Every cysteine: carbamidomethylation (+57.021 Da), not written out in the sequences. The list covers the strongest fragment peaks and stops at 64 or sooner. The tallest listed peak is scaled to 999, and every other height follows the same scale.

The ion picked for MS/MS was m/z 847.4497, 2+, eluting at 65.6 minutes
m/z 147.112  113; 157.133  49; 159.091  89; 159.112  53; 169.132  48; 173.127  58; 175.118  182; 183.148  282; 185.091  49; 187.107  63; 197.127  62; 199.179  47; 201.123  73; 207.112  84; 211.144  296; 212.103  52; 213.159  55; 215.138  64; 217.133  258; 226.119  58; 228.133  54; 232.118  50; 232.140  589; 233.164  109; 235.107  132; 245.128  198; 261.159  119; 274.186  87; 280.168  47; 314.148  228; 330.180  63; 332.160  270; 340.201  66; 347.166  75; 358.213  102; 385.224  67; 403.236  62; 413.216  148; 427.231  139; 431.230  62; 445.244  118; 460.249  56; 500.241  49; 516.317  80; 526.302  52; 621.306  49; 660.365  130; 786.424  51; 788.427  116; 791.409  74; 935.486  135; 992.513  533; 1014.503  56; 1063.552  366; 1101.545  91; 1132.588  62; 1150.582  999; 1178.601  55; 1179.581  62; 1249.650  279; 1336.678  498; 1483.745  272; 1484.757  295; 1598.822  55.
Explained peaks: y11 at 1150.582 | y2 at 232.140 | y9 at 992.513 | y13 at 1336.678 | y10 at 1063.552 | b2 at 211.144 | y14+i at 1484.757 | a2 at 183.148 | y12 at 1249.650 | y14 at 1483.745 | int(PFS) at 332.160 | int(PF-CO) at 217.133 | int(PFS-H2O) at 314.148 | int(PF) at 245.128 | y1 at 175.118 | b4-H2O at 427.231 | y8 at 935.486 | int(FS) at 235.107 | y6 at 660.365 | b4 at 445.244 | y7 at 788.427 | b3 at 358.213 | int(FS-CO) at 207.112 | y3 at 347.166 | int(SL) at 201.123 | b3-H2O at 340.201 | int(SV) at 187.107 | int(PFSV) at 431.230 | int(SL-CO) at 173.127 | y4 at 460.249 | int(SV-CO) at 159.112 | b5-H2O at 526.302
Plausible peptides: {"LPFSVSAGFQSLLDGR": "99%"}
Molecular formula: C77H120N20O23
Monoisotopic mass: 1692.8835 Da
Cleavages seen: 13 of 15
Precursor neutral mass: 1692.885 Da
Order not shown by the fragments: L1-P2, S11-L12

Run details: Peptides were generated by digestion with trypsin. These spectra were measured on Orbitrap Fusion Lumos.